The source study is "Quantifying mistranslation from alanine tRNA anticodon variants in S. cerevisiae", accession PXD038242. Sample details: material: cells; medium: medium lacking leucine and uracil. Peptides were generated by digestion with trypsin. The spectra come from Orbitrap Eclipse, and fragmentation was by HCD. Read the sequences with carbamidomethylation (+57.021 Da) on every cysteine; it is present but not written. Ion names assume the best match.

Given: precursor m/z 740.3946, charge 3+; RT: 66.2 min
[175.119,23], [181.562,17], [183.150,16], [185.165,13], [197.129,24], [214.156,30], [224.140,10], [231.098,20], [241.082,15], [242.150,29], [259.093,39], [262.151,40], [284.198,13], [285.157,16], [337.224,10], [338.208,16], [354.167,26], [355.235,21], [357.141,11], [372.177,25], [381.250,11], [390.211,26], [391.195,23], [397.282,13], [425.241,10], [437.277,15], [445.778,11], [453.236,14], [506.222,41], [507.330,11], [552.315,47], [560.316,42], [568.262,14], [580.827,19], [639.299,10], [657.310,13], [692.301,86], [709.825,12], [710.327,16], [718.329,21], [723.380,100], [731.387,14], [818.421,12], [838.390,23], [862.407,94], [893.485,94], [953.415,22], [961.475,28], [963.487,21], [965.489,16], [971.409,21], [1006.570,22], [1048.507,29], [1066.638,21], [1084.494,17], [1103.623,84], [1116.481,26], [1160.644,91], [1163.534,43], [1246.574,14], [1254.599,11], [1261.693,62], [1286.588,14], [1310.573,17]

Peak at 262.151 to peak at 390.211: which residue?
They sit 128.060 apart, and that matches glutamine (Q) (residue mass 128.059).

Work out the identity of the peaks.
175.12 y1, 231.10 a2, 241.08 b2-18, 259.09 b2, 262.15 y2, 284.20 int(IK(ac)), 354.17 b3-18, 372.18 b3, 381.25 int(PIK(ac)), 390.21 y3, 453.24 b4-18, 552.32 y8(2+), 560.32 y4, 568.26 b5-18, 580.83 y9(2+), 639.30 b6-18, 657.31 b6, 723.38 y5, 893.49 y6, 1006.57 y7, 1103.62 y8, 1160.64 y9, 1261.69 y10

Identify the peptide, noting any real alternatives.
EELVDASTLTGPIK(ac)YK(ac)QSR
Reliability: 0.90
Competing matches: none